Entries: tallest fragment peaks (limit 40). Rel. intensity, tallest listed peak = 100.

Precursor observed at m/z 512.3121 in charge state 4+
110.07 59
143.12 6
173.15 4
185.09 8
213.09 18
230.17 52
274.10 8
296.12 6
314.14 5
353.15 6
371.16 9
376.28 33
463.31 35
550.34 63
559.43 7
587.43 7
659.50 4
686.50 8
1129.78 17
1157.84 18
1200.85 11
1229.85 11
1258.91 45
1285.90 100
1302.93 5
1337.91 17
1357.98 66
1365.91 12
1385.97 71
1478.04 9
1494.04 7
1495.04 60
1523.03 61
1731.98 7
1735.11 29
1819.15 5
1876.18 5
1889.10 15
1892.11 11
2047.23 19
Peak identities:
376.28	y1
230.17	whole tag
Sequences that fit: {"(tmt)-MMATYK(tmt)EK(tmt)K(tmt)": "about even"}
Observed mass: 2045.219 Da

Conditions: Source species: Homo sapiens. The sample: strain: iPSC line with NKX2-1 GFP and SFTPC tdTomato reporters; material: iPSC-derived alveolar epithelial type 2 cells; genotype: doxycycline-inducible KRAS G12D in AAVS1; extract: whole proteome; tmt mix: doxycycline vs vehicle. The digesting enzyme was trypsin. Mass spectrometer used: Q Exactive HF-X. Peaks come from MaxQuant's processed lists, in which most multiply charged fragments are given as 1+.